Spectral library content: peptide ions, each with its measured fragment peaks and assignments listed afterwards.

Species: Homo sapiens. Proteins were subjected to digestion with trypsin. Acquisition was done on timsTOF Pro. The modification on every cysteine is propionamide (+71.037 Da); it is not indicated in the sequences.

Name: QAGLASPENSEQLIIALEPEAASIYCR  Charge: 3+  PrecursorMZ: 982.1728
m/z 298.214 i 0.06 label IIA internal
m/z 345.224 i 0.05
m/z 348.120 i 0.09
m/z 393.159 i 0.04
m/z 427.252 i 0.04 label IALE internal
m/z 441.250 i 0.06 label b5
m/z 461.206 i 0.08
m/z 506.243 i 0.05
m/z 507.257 i 0.03
m/z 510.270 i 0.07 label b6-H2O
m/z 511.253 i 0.04 label b6-NH3
m/z 512.227 i 0.11 label y3
m/z 517.242 i 0.03
m/z 528.278 i 0.26 label b6
m/z 532.754 i 0.04
m/z 533.745 i 0.04
m/z 539.215 i 0.03
m/z 540.764 i 0.20 label y9++
m/z 542.748 i 0.03
m/z 589.251 i 0.05
m/z 598.282 i 0.07
m/z 602.290 i 0.03
m/z 605.284 i 0.05 label y10++
m/z 605.312 i 0.07
m/z 606.778 i 0.19
m/z 613.340 i 0.04
m/z 625.324 i 0.03 label b7
m/z 637.329 i 0.05
m/z 649.322 i 0.03
m/z 649.840 i 0.03
m/z 654.814 i 0.04
m/z 663.321 i 0.48
m/z 685.280 i 0.13 label PENSEQ internal
m/z 694.868 i 0.03
m/z 702.417 i 0.06
m/z 710.856 i 0.06
m/z 712.343 i 0.17 label y5
m/z 719.334 i 0.03
m/z 719.846 i 0.03
m/z 719.865 i 0.30
m/z 720.365 i 0.31
m/z 754.372 i 0.03 label b8
m/z 755.887 i 0.05
m/z 759.372 i 0.03
m/z 760.378 i 0.03
m/z 772.315 i 0.07
m/z 776.405 i 0.28
m/z 783.383 i 0.15 label y6
m/z 784.375 i 0.03
m/z 798.371 i 0.07
m/z 811.926 i 0.24
m/z 830.398 i 0.03
m/z 854.414 i 0.06 label y7
m/z 862.436 i 0.04
m/z 866.414 i 0.03
m/z 872.461 i 0.08
m/z 909.072 i 0.04
m/z 911.435 i 0.06
m/z 913.439 i 0.05
m/z 921.464 i 0.03
m/z 943.500 i 0.13
m/z 955.448 i 0.04 label b10
m/z 984.466 i 0.10
m/z 985.016 i 0.03
m/z 986.429 i 0.03
m/z 998.479 i 0.04
m/z 1005.983 i 0.05
m/z 1009.976 i 0.24
m/z 1010.231 i 0.23
m/z 1010.485 i 0.40
m/z 1010.756 i 0.04
m/z 1024.527 i 0.05
m/z 1058.586 i 0.04
m/z 1069.519 i 0.03
m/z 1080.511 i 1.00 label y9
m/z 1084.487 i 0.04 label b11
m/z 1095.562 i 0.04
m/z 1113.613 i 0.06
m/z 1198.618 i 0.03
m/z 1207.231 i 0.03
m/z 1209.553 i 0.24 label y10
m/z 1212.547 i 0.21 label b12
m/z 1214.559 i 0.08
m/z 1223.050 i 0.03
m/z 1251.912 i 0.04
m/z 1259.669 i 0.03
m/z 1290.270 i 0.05
m/z 1322.641 i 0.05 label y11
m/z 1323.636 i 0.09
m/z 1325.636 i 0.12 label b13
m/z 1359.702 i 0.06
m/z 1363.597 i 0.04
m/z 1387.719 i 0.05
m/z 1388.719 i 0.05
m/z 1393.673 i 0.08 label y12
m/z 1421.147 i 0.03
m/z 1427.627 i 0.04
m/z 1438.720 i 0.06 label b14
m/z 1462.654 i 0.03
m/z 1491.153 i 0.04
P(correct): 99%

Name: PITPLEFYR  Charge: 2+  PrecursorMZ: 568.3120
m/z 206.091 i 0.01
m/z 210.098 i 0.01
m/z 211.146 i 0.06 label b2
m/z 267.147 i 0.01
m/z 284.211 i 0.03
m/z 295.152 i 0.02
m/z 303.143 i 0.01
m/z 312.195 i 0.14 label b3
m/z 314.201 i 0.02
m/z 322.161 i 0.01
m/z 326.620 i 0.03
m/z 334.180 i 0.01
m/z 338.183 i 0.02 label y2
m/z 340.188 i 0.04 label PLE internal
m/z 353.160 i 0.02
m/z 397.279 i 0.02
m/z 398.194 i 0.02
m/z 400.160 i 0.02
m/z 412.722 i 0.07 label y6++
m/z 418.705 i 0.02
m/z 428.222 i 0.01
m/z 440.188 i 0.03
m/z 441.758 i 0.01
m/z 450.275 i 0.02
m/z 451.221 i 0.03
m/z 454.238 i 0.04 label y7-H2O++
m/z 454.730 i 0.02 label y7-NH3++
m/z 457.249 i 0.02
m/z 463.213 i 0.01
m/z 463.244 i 0.05 label y7++
m/z 464.259 i 0.02
m/z 466.201 i 0.02
m/z 485.255 i 0.13 label y3
m/z 486.250 i 0.02
m/z 487.255 i 0.04 label PLEF internal
m/z 488.251 i 0.03
m/z 489.262 i 0.02
m/z 495.234 i 0.01
m/z 496.221 i 0.02
m/z 498.275 i 0.01
m/z 508.237 i 0.02
m/z 511.787 i 0.02
m/z 512.310 i 0.02
m/z 521.307 i 0.02
m/z 523.222 i 0.02
m/z 525.782 i 0.02
m/z 538.783 i 0.01
m/z 541.241 i 0.02
m/z 552.279 i 0.01
m/z 559.305 i 0.03 label parent-H2O++
m/z 559.807 i 0.04 label parent-NH3++
m/z 579.255 i 0.01
m/z 583.287 i 0.02
m/z 585.257 i 0.02
m/z 588.315 i 0.01
m/z 592.348 i 0.01
m/z 597.276 i 0.02 label y4-NH3
m/z 601.330 i 0.01
m/z 609.250 i 0.01
m/z 614.292 i 0.19 label y4
m/z 628.343 i 0.01
m/z 630.385 i 0.02
m/z 633.361 i 0.02 label b6-H2O
m/z 640.322 i 0.02
m/z 665.367 i 0.02
m/z 667.294 i 0.02
m/z 671.357 i 0.01
m/z 683.397 i 0.01
m/z 692.347 i 0.02
m/z 692.374 i 0.02
m/z 701.376 i 0.01
m/z 710.355 i 0.01 label y5-NH3
m/z 717.407 i 0.02
m/z 723.370 i 0.02
m/z 727.377 i 0.15 label y5
m/z 737.372 i 0.02
m/z 764.402 i 0.02
m/z 780.440 i 0.02 label b7-H2O
m/z 797.424 i 0.02
m/z 800.474 i 0.02
m/z 804.439 i 0.01
m/z 806.420 i 0.02 label y6-H2O
m/z 807.400 i 0.07 label y6-NH3
m/z 816.432 i 0.01
m/z 824.430 i 1.00 label y6
m/z 839.494 i 0.01
m/z 857.470 i 0.01
m/z 864.456 i 0.02
m/z 881.451 i 0.25
m/z 883.472 i 0.04
m/z 907.450 i 0.02
m/z 908.457 i 0.03 label y7-NH3
m/z 909.486 i 0.02
m/z 923.519 i 0.02
m/z 924.564 i 0.01
m/z 925.479 i 0.83 label y7
m/z 968.479 i 0.02
m/z 998.457 i 0.02
m/z 1020.542 i 0.02 label y8-H2O
m/z 1038.562 i 0.22 label y8
P(correct): 99%